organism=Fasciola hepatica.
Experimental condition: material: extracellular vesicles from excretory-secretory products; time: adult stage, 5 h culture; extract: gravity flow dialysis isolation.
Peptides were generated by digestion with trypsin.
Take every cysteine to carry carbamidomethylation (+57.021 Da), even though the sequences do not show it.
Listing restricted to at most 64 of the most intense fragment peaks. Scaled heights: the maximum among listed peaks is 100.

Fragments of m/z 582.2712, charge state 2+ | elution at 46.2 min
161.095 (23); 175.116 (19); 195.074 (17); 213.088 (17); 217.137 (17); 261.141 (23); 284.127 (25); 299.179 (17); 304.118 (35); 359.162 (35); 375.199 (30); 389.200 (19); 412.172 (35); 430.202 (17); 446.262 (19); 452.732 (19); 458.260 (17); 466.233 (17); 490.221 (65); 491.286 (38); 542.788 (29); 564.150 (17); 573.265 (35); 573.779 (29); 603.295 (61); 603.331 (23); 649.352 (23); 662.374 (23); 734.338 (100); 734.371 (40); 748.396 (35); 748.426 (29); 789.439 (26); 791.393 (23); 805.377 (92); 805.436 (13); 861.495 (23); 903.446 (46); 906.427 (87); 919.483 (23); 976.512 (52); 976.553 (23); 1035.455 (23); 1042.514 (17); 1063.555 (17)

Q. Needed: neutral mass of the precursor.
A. The calculation (m/z − 1.00728) × 2 returns 1162.528 Da.

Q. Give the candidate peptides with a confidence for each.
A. GAETAMLDAER - near certain, 99%

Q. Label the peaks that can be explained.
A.
175.116 y1
375.199 y3
490.221 y4
603.295 y5
734.338 y6
805.377 y7
906.427 y8
1035.455 y9
359.162 b4
412.172 b5-H2O
573.265 precursor-H2O++

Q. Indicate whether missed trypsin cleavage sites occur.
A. No site was missed.

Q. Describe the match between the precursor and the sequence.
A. -0.9 ppm, based on a calculated m/z of 582.2717.

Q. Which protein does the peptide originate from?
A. Phospholipid-transporting ATPase (D915_003015, A0A4E0S190), residues 1852 to 1862.